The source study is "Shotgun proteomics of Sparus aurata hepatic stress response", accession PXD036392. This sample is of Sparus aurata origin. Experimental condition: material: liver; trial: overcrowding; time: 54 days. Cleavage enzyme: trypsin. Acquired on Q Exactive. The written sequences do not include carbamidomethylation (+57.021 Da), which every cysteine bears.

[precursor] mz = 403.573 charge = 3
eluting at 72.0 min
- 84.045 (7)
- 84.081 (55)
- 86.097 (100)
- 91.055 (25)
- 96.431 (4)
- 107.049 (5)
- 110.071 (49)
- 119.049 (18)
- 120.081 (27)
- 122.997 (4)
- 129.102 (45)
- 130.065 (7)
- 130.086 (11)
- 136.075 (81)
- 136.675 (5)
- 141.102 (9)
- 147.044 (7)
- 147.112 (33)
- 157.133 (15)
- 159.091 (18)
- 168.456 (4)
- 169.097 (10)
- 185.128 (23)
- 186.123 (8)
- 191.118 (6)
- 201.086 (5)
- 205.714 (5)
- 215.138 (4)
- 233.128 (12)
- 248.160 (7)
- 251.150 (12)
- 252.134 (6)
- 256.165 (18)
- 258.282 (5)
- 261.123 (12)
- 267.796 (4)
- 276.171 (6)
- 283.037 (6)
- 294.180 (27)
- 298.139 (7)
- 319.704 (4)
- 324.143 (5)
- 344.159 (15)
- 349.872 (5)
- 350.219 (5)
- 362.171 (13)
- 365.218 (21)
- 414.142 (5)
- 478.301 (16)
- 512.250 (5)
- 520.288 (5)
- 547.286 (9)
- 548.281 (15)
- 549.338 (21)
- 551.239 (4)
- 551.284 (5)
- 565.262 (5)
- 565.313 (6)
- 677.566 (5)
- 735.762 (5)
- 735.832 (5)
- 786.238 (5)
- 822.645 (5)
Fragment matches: 147.112 = y1 +K; 294.180 = y2 +F; 365.218 = y3 +A; 478.301 = y4 +L; 549.338 = y5 +A; 186.123 = b2 +GK; 547.286 = b5 +PYT; 129.102 = y1-H2O; 130.086 = y1-NH3; 276.171 = y2-H2O; 169.097 = b2-NH3; 157.133 = internal IA-CO; 185.128 = internal IA; 215.138 = internal TI; 233.128 = internal PY-CO; 256.165 = internal ALA; 261.123 = internal PY; 344.159 = internal PYT-H2O; 362.171 = internal PYT; 84.081 = imm K-NH3; 86.097 = imm L/I; 120.081 = imm F; 136.075 = imm Y
Peptide call: GKPYTIALAFK
Estimated confidence: 99%
Modified residues: none | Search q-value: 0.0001 | From protein: 5-formyltetrahydrofolate cyclo-ligase (MTHFS, A0A671THV6) | Protein's organism: Sparus aurata | Measured neutral mass: 1207.697 Da | Order not shown by the fragments: G1-K2, P3-T5